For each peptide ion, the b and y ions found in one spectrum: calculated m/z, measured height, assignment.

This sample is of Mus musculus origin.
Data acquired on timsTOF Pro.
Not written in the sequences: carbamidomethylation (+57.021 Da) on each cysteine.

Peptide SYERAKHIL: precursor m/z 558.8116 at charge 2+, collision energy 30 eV
peak 380.145 I=509 <b3>
peak 382.245 I=427 <y3>
peak 536.246 I=427 <b4>
peak 607.283 I=700 <b5>
peak 735.378 I=1000 <b6>
peak 866.521 I=636 <y7>
peak 872.437 I=818 <b7>

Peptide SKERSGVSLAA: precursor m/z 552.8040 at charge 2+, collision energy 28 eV
peak 345.177 I=606 <b3>
peak 361.208 I=490 <y4>
peak 501.278 I=192 <b4>
peak 517.298 I=1000 <y6>
peak 604.330 I=586 <y7>
peak 645.331 I=539 <b6>
peak 744.400 I=779 <b7>
peak 831.432 I=394 <b8>
peak 889.474 I=433 <y9>
peak 944.516 I=769 <b9>

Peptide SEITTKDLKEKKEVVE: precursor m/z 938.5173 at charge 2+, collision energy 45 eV
peak 330.166 I=1000 <b3>
peak 532.261 I=505 <b5>
peak 603.335 I=631 <y5>
peak 660.356 I=200 <b6>
peak 860.472 I=400 <y7>
peak 888.467 I=884 <b8>
peak 1016.562 I=453 <b9>
peak 1101.651 I=547 <y9>

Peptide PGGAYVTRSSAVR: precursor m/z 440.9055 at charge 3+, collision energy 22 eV
peak 345.224 I=164 <y3>
peak 388.722 I=151 <y7++>
peak 438.257 I=145 <y8++>
peak 446.203 I=147 <b5>
peak 519.289 I=114 <y5>
peak 519.788 I=214 <y9++>
peak 524.265 I=158 <b11++>
peak 545.272 I=19 <b6>
peak 555.307 I=114 <y10++>
peak 573.799 I=83 <b12++>
peak 583.817 I=473 <y11++>
peak 612.328 I=1000 <y12++>
peak 1047.522 I=68 <b11>

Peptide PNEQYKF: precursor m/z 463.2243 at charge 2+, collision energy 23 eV
peak 341.146 I=181 <b3>
peak 457.245 I=330 <y3>
peak 469.204 I=297 <b4>
peak 585.303 I=209 <y4>
peak 632.267 I=1000 <b5>
peak 714.346 I=291 <y5>
peak 760.362 I=143 <b6>
peak 828.389 I=467 <y6>

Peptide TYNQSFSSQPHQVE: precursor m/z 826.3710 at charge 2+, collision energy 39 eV
peak 375.187 I=158 <y3>
peak 379.161 I=606 <b3>
peak 507.220 I=344 <b4>
peak 512.246 I=312 <y4>
peak 594.252 I=279 <b5>
peak 609.299 I=1000 <y5>
peak 737.358 I=410 <y6>
peak 741.320 I=377 <b6>
peak 824.390 I=273 <y7>
peak 828.352 I=388 <b7>
peak 911.422 I=771 <y8>
peak 915.384 I=169 <b8>
peak 1043.443 I=279 <b9>
peak 1058.490 I=361 <y9>

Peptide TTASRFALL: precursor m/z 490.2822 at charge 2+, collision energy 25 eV
peak 706.425 I=964 <y6>
peak 735.378 I=661 <b7>
peak 777.462 I=1000 <y7>
peak 848.462 I=375 <b8>
peak 878.509 I=804 <y8>

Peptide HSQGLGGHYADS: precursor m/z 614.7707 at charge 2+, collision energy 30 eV
peak 353.157 I=278 <b3>
peak 410.178 I=711 <b4>
peak 455.177 I=196 <y4>
peak 523.262 I=587 <b5>
peak 580.284 I=516 <b6>
peak 592.236 I=577 <y5>
peak 637.305 I=567 <b7>
peak 649.258 I=546 <y6>
peak 706.279 I=495 <y7>
peak 774.364 I=784 <b8>
peak 819.363 I=732 <y8>
peak 876.385 I=1000 <y9>
peak 937.427 I=567 <b9>
peak 1004.443 I=309 <y10>
peak 1091.475 I=608 <y11>

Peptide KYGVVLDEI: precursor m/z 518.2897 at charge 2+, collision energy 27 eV
peak 349.187 I=35 <b3>
peak 376.171 I=219 <y3>
peak 448.255 I=427 <b4>
peak 489.255 I=143 <y4>
peak 547.324 I=768 <b5>
peak 588.324 I=135 <y5>
peak 660.408 I=703 <b6>
peak 687.392 I=60 <y6>
peak 744.414 I=46 <y7>
peak 775.435 I=1000 <b7>
peak 904.477 I=703 <b8>
peak 907.477 I=76 <y8>

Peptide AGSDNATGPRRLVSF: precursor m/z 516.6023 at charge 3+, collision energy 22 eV
peak 331.125 I=193 <b4>
peak 445.168 I=170 <b5>
peak 516.205 I=371 <b6>
peak 516.801 I=178 <y9++>
peak 552.320 I=193 <y10++>
peak 609.341 I=175 <y11++>
peak 648.344 I=193 <b13++>
peak 666.855 I=388 <y12++>
peak 691.860 I=103 <b14++>
peak 710.371 I=558 <y13++>
peak 738.881 I=1000 <y14++>

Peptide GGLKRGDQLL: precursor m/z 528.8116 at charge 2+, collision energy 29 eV
peak 356.229 I=50 <b4>
peak 373.245 I=291 <y3>
peak 488.271 I=95 <y4>
peak 512.330 I=166 <b5>
peak 569.352 I=96 <b6>
peak 684.379 I=715 <b7>
peak 701.394 I=238 <y6>
peak 812.437 I=1000 <b8>
peak 829.489 I=245 <y7>
peak 925.521 I=208 <b9>
peak 942.573 I=105 <y8>
peak 999.595 I=41 <y9>

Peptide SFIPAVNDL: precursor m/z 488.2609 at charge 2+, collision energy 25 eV
peak 361.172 I=141 <y3>
peak 445.245 I=1000 <b4>
peak 516.282 I=969 <b5>
peak 615.350 I=688 <b6>
peak 628.330 I=750 <y6>
peak 729.393 I=812 <b7>
peak 741.414 I=938 <y7>